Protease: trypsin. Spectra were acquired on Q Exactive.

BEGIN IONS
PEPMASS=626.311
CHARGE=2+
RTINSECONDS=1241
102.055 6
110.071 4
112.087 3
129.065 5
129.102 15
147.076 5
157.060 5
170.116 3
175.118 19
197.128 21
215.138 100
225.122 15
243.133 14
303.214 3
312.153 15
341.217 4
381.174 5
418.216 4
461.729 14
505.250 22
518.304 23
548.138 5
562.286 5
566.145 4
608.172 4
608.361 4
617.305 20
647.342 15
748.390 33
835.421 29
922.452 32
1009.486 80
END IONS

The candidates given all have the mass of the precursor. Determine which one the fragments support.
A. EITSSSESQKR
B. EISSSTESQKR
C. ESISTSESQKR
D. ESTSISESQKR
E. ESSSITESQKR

Selected: B, EISSSTESQKR. Matches among the b and y ions: 7 for A, 12 for B, 8 for C, 4 for D and 5 for E.

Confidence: 99%
Fragment matches: a1 102.055 | Imm-R-NH3 112.087 | y1 175.118 | a2 215.138 | b2-H2O 225.122 | b2 243.133 | y2 303.214 | b3-H2O 312.153 | y7++ 418.216 | y8++ 461.729 | y9++ 505.250 | y4 518.304 | p-H2O++ 617.305 | y5 647.342 | y6 748.390 | y7 835.421 | y8 922.452 | y9 1009.486